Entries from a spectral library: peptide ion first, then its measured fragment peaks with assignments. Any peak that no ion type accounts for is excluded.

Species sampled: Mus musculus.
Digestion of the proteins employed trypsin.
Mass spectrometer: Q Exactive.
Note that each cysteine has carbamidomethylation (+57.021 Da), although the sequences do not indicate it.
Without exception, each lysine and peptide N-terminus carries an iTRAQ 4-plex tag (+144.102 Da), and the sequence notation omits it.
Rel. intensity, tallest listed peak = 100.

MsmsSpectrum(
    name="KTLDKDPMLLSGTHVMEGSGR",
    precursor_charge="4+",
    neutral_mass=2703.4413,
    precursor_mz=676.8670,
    peak_mz=np.array([110.071, 145.108, 158.093, 175.119, 342.184, 376.193, 505.237, 567.349, 615.876, 636.278, 681.396, 735.345, 737.938, 746.467, 872.406, 908.024, 1030.477, 1117.503, 1133.692]),
    ab=np.array([99, 65, 11, 34, 11, 25, 18, 100, 9, 67, 31, 42, 27, 25, 10, 10, 9, 16, 14]),
    label=["immonium H", "intact tag", "y1-NH3", "y1", "int(PML)", "y4", "y5", "b6++", "b7++", "y6", "b8++", "y7", "b9++", "b4", "y8", "b13-H2O++", "y10", "y11", "b6"]
)
Certainty: 0.99

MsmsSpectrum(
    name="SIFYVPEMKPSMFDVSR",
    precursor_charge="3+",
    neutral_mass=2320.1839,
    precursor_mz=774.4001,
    peak_mz=np.array([102.055, 120.081, 136.076, 145.109, 158.092, 175.119, 197.128, 199.108, 204.145, 227.103, 232.141, 233.165, 245.124, 261.159, 262.151, 283.144, 311.139, 317.230, 345.225, 361.219, 464.298, 492.294, 578.228, 605.822, 623.314, 627.363, 630.341, 655.359, 671.342, 754.427, 784.391, 841.389, 938.440, 1210.642, 1341.676, 1567.773]),
    ab=np.array([7, 60, 59, 42, 10, 37, 7, 8, 18, 19, 46, 8, 10, 11, 43, 23, 16, 11, 37, 55, 27, 60, 11, 11, 7, 26, 34, 40, 15, 12, 44, 11, 100, 8, 8, 32]),
    label=["immonium E", "immonium F", "immonium Y", "intact tag", "y1-NH3", "y1", "int(VP)", "int(PE-CO)", "a1", "int(PE)", "b1", "int(IF-CO)", "y2-NH3", "int(IF)", "y2", "int(FY-CO)", "int(FY)", "a2", "b2", "y3", "a3", "b3", "int(PSMFD)", "y9++", "y5", "a4", "int(PEMK)", "b4", "y10++", "b5", "y12++", "y7", "y8", "y9", "y10", "y12"]
)
Certainty: 0.99

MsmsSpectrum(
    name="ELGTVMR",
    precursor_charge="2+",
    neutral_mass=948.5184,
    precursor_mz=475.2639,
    peak_mz=np.array([104.053, 112.087, 145.108, 158.092, 175.119, 201.123, 203.121, 231.116, 240.134, 246.157, 254.150, 258.145, 272.161, 274.152, 289.133, 306.159, 359.241, 371.228, 387.236, 388.201, 405.228, 444.258, 466.261, 506.275, 517.310, 527.295, 545.306, 546.270, 563.297, 616.381, 626.364, 644.374, 658.370, 659.356, 676.381]),
    ab=np.array([11, 6, 26, 23, 81, 3, 5, 5, 13, 37, 7, 5, 7, 51, 38, 8, 3, 3, 10, 11, 7, 16, 7, 8, 6, 48, 26, 5, 48, 5, 15, 14, 3, 5, 100]),
    label=["immonium M", "immonium R-NH3", "intact tag", "y1-NH3", "y1", "int(TV)", "int(VM-CO)", "int(VM)", "int(GTV-H2O)", "a1", "int(LGT-H2O)", "int(GTV)", "int(LGT)", "b1", "y2-NH3", "y2", "a2", "int(LGTV)", "b2", "y3-NH3", "y3", "b3", "prec-H2O++", "y4", "a4", "b4-H2O", "b4", "y5-NH3", "y5", "a5", "b5-H2O", "b5", "y6-H2O", "y6-NH3", "y6"]
)
Certainty: 0.99